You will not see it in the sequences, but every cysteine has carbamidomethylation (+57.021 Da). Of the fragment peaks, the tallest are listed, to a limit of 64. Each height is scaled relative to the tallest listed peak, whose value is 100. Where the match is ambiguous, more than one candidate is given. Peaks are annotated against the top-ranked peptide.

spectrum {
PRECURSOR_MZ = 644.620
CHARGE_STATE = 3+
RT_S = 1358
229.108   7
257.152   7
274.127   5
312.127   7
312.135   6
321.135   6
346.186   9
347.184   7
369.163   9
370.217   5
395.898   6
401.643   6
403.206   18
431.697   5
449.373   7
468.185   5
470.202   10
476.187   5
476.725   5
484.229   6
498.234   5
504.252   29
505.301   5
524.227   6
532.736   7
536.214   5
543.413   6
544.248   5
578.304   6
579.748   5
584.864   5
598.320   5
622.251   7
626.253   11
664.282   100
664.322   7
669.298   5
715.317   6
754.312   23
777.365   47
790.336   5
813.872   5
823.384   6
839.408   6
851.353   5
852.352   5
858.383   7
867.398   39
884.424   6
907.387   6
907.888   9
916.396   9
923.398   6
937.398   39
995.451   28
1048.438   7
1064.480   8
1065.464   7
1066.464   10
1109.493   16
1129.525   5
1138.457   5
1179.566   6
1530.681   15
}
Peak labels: y3 at 346.186 | y4 at 403.206 | y5 at 504.252 | y6 at 664.282 | y7 at 777.365 | y8 at 937.398 | y9 at 1065.464 | y13 at 1530.681 | y15²⁺ at 858.383 | b6 at 626.253 | b7 at 754.312 | b8 at 867.398 | b9 at 995.451 | b9²⁺ at 498.234 | y9-NH3 at 1048.438 | y9-H2O²⁺ at 524.227 | y14-H2O²⁺ at 813.872 | y16-NH3²⁺ at 907.387 | b10-NH3 at 1138.457 | y16-NH3²⁺+i at 907.888 | y9+i at 1066.464
Peptide call: TDANSHQLQCLCTGNGR
ID confidence: 0.99
Elemental formula: C74H122N28O29S2 | Intensity explained: 61% | Cleavages seen: 11 of 16 | Neutral mass: 1930.838 Da | Residues whose order the peaks leave open: T1-D2, A3-N4, S5-H6, N15-R17

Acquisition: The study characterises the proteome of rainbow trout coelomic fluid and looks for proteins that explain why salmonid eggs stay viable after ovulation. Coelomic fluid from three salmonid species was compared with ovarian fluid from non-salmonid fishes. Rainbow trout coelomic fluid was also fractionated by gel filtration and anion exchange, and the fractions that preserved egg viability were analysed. Digestion: trypsin. Recorded on timsTOF Pro.